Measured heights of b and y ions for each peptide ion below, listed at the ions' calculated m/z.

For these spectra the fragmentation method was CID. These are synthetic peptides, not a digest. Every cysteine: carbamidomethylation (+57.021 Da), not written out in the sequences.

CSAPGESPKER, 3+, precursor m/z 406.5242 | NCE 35
802.405 / 1% y7
689.256 / 1% b7
616.341 / 1% y5
602.224 / 2% b6
529.309 / 22% y4
529.267 / 22% y10++
522.227 / 8% b10++
485.751 / 45% y9++
450.233 / 100% y8++
432.257 / 1% y3
416.160 / 1% b4
373.196 / 3% y6++
319.107 / 10% b3
308.674 / 18% y5++
304.162 / 2% y2
265.158 / 2% y4++
248.070 / 11% b2
216.632 / 1% y3++
175.119 / 6% y1

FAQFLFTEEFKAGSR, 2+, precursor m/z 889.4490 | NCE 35
1630.822 / 1% y14
1603.779 / 3% b14
1559.785 / 3% y13
1516.747 / 2% b13
1459.726 / 6% b12
1431.727 / 16% y12
1388.688 / 1% b11
1284.658 / 33% y11
1260.594 / 4% b10
1171.574 / 100% y10
1113.525 / 6% b9
1024.506 / 60% y9
984.483 / 3% b8
923.458 / 22% y8
855.440 / 3% b7
815.915 / 9% y14++
802.393 / 1% b14++
794.416 / 24% y7
780.396 / 20% y13++
754.392 / 9% b6
730.366 / 2% b12++
716.367 / 10% y12++
665.373 / 22% y6
642.833 / 2% y11++
607.324 / 10% b5
586.291 / 3% y10++
518.305 / 9% y5
512.757 / 1% y9++
494.240 / 8% b4
462.233 / 1% y8++
397.711 / 1% y7++
390.210 / 14% y4
347.171 / 13% b3
319.172 / 5% y3
262.151 / 1% y2

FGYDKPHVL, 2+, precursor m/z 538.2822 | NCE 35
944.462 / 2% b8
928.489 / 4% y8
871.467 / 8% y7
845.394 / 25% b7
708.404 / 10% y6
708.335 / 10% b6
611.282 / 4% b5
593.377 / 11% y5
483.187 / 15% b4
472.735 / 100% b8++
465.282 / 18% y4
464.748 / 16% y8++
436.237 / 25% y7++
423.201 / 15% b7++
368.229 / 8% y3
368.160 / 8% b3
354.706 / 1% y6++
354.671 / 1% b6++
297.192 / 1% y5++
233.145 / 2% y4++
231.170 / 8% y2
205.097 / 8% b2

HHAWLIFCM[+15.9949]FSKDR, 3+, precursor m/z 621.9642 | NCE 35
1518.723 / 1% y11
1446.645 / 1% b11
1359.613 / 1% b10
1219.560 / 2% y9
1212.544 / 1% b9
1106.476 / 5% y8
1065.509 / 1% b8
959.407 / 5% y7
905.478 / 2% b7
863.913 / 34% y13++
845.387 / 18% b13++
799.377 / 8% y6
795.384 / 100% y12++
787.873 / 3% b12++
759.865 / 17% y11++
758.410 / 14% b6
723.826 / 3% b11++
680.310 / 4% b10++
666.826 / 6% y10++
652.341 / 7% y5
645.326 / 10% b5
610.284 / 67% y9++
606.776 / 12% b9++
553.742 / 9% y8++
533.258 / 6% b8++
532.242 / 10% b4
505.273 / 21% y4
480.207 / 5% y7++
453.243 / 7% b7++
418.241 / 5% y3
400.192 / 6% y6++
346.162 / 5% b3
323.166 / 2% b5++
290.146 / 4% y2
275.125 / 21% b2
266.624 / 2% b4++
253.140 / 1% y4++
175.119 / 1% y1

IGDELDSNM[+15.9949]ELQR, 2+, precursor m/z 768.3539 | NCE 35
1422.617 / 2% y12
1365.595 / 1% y11
1361.589 / 9% b12
1250.568 / 4% y10
1233.530 / 11% b11
1121.526 / 31% y9
1120.446 / 7% b10
1008.441 / 100% y8
991.404 / 11% b9
893.415 / 65% y7
844.368 / 4% b8
806.383 / 24% y6
730.325 / 5% b7
711.812 / 11% y12++
692.340 / 17% y5
683.301 / 5% y11++
643.293 / 25% b6
561.266 / 4% y9++
545.304 / 22% y4
528.266 / 15% b5
504.724 / 1% y8++
447.211 / 1% y7++
416.262 / 18% y3
415.182 / 19% b4
403.695 / 1% y6++
303.178 / 16% y2
286.140 / 9% b3

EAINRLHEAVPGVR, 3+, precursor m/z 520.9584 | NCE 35
1133.654 / 1% y10
1133.606 / 1% b10
1034.538 / 1% b9
977.553 / 1% y9
963.501 / 1% b8
864.469 / 1% y8
834.458 / 4% b7
727.410 / 26% y7
716.413 / 4% y13++
697.399 / 7% b6
693.878 / 3% b13++
680.894 / 20% y12++
644.344 / 1% b12++
624.352 / 17% y11++
615.833 / 2% b11++
598.367 / 31% y6
584.315 / 2% b5
567.331 / 52% y10++
527.330 / 11% y5
489.280 / 5% y9++
482.254 / 29% b8++
432.738 / 12% y8++
428.262 / 100% y4
428.214 / 100% b4
417.733 / 21% b7++
364.208 / 1% y7++
349.203 / 1% b6++
331.209 / 4% y3
314.171 / 2% b3
292.661 / 1% b5++
274.187 / 1% y2
264.169 / 1% y5++
214.634 / 9% y4++
201.087 / 4% b2
175.119 / 3% y1
166.108 / 1% y3++

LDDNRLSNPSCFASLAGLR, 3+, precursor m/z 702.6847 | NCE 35
1492.758 / 1% y14
1272.564 / 2% b11
1178.599 / 9% y11
1112.533 / 9% b10
1081.546 / 6% y10
1025.501 / 3% b9
996.981 / 28% y18++
994.514 / 27% y9
939.468 / 31% y17++
928.448 / 47% b8
909.926 / 11% b17++
881.954 / 61% y16++
845.896 / 43% b15++
834.483 / 57% y8
814.405 / 18% b7
789.354 / 30% b14++
746.882 / 14% y14++
745.838 / 73% b13++
727.373 / 11% b6
710.320 / 4% b12++
690.340 / 39% y13++
687.415 / 71% y7
646.824 / 28% y12++
636.786 / 45% b11++
616.378 / 93% y6
614.289 / 11% b5
589.803 / 100% y11++
556.770 / 25% b10++
541.277 / 4% y10++
529.346 / 24% y5
513.254 / 13% b9++
497.761 / 10% y9++
464.728 / 3% b8++
458.188 / 5% b4
416.262 / 43% y4
364.190 / 2% b6++
345.224 / 29% y3
344.211 / 7% y7++
344.145 / 7% b3
308.692 / 1% y6++
288.203 / 5% y2
229.118 / 1% b2

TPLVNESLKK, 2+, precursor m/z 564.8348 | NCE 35
1027.615 / 2% y9
982.557 / 21% b9
930.562 / 41% y8
854.462 / 10% b8
817.478 / 50% y7
741.378 / 3% b7
718.409 / 82% y6
654.346 / 8% b6
604.366 / 12% y5
525.303 / 8% b5
514.311 / 100% y9++
491.782 / 1% b9++
475.324 / 17% y4
465.785 / 34% y8++
411.260 / 19% b4
409.243 / 1% y7++
388.292 / 3% y3
359.708 / 2% y6++
312.192 / 26% b3
275.208 / 4% y2
199.108 / 6% b2

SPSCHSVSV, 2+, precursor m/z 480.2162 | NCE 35
872.393 / 1% y8
842.346 / 16% b8
775.340 / 16% y7
755.314 / 100% b7
688.308 / 5% y6
656.246 / 6% b6
569.214 / 6% b5
528.278 / 3% y5
436.700 / 14% y8++
432.155 / 1% b4
421.677 / 68% b8++
391.219 / 5% y4
388.174 / 13% y7++
378.161 / 15% b7++
344.658 / 1% y6++
328.626 / 1% b6++
304.187 / 2% y3
285.110 / 1% b5++
272.124 / 1% b3
205.118 / 62% y2
185.092 / 9% b2

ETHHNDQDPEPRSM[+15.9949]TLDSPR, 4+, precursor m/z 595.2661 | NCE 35
1102.469 / 1% b19++
1005.950 / 1% y17++
977.371 / 5% b8
922.430 / 1% y8
896.371 / 1% b15++
880.399 / 1% y15++
862.344 / 1% b7
835.398 / 1% y7
822.886 / 4% y14++
772.330 / 1% b13++
758.857 / 13% y13++
750.338 / 2% y19+++
735.315 / 1% b19+++
734.285 / 2% b6
716.656 / 7% y18+++
701.343 / 100% y12++
688.362 / 1% y6
673.954 / 2% b17+++
670.969 / 1% y17+++
652.817 / 2% y11++
635.611 / 1% b16+++
625.283 / 1% y16+++
619.258 / 1% b5
602.237 / 1% b10++
588.296 / 21% y10++
548.926 / 3% y14+++
539.769 / 1% y9++
537.715 / 2% b9++
515.222 / 1% b13+++
506.240 / 4% y13+++
505.215 / 1% b4
489.189 / 26% b8++
486.212 / 1% b12+++
474.231 / 6% y4
467.898 / 56% y12+++
431.676 / 4% b7++
418.203 / 1% y7++
368.156 / 1% b3
367.646 / 3% b6++
360.182 / 2% y9+++
359.204 / 9% y3
358.813 / 5% b9+++
344.685 / 1% y6++
326.462 / 1% b8+++
310.133 / 1% b5++
294.161 / 1% y5++
288.119 / 1% b7+++
272.172 / 1% y2
253.111 / 1% b4++
245.433 / 1% b6+++
231.098 / 1% b2
207.091 / 1% b5+++
180.106 / 1% y3++
175.119 / 1% y1

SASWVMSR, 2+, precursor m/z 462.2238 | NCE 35
836.408 / 1% y7
765.371 / 100% y6
749.329 / 5% b7
678.339 / 35% y5
662.297 / 17% b6
531.256 / 32% b5
492.260 / 83% y4
432.188 / 25% b4
418.708 / 2% y7++
393.191 / 60% y3
383.189 / 62% y6++
339.673 / 2% y5++
262.151 / 21% y2
246.108 / 14% b3
175.119 / 4% y1
159.076 / 24% b2

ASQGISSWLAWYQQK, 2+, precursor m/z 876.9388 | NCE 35
1606.765 / 21% b14
1594.801 / 1% y13
1478.706 / 14% b13
1466.743 / 15% y12
1409.721 / 4% y11
1350.648 / 32% b12
1296.637 / 89% y10
1209.605 / 38% y9
1187.584 / 80% b11
1122.573 / 34% y8
1001.505 / 41% b10
936.494 / 58% y7
930.468 / 30% b9
841.420 / 7% y14++
823.410 / 98% y6
817.384 / 14% b8
797.904 / 21% y13++
752.373 / 100% y5
631.305 / 4% b7
605.306 / 1% y9++
566.293 / 96% y4
544.273 / 5% b6
457.241 / 11% b5
403.230 / 15% y3
344.156 / 3% b4
287.135 / 1% b3
275.171 / 4% y2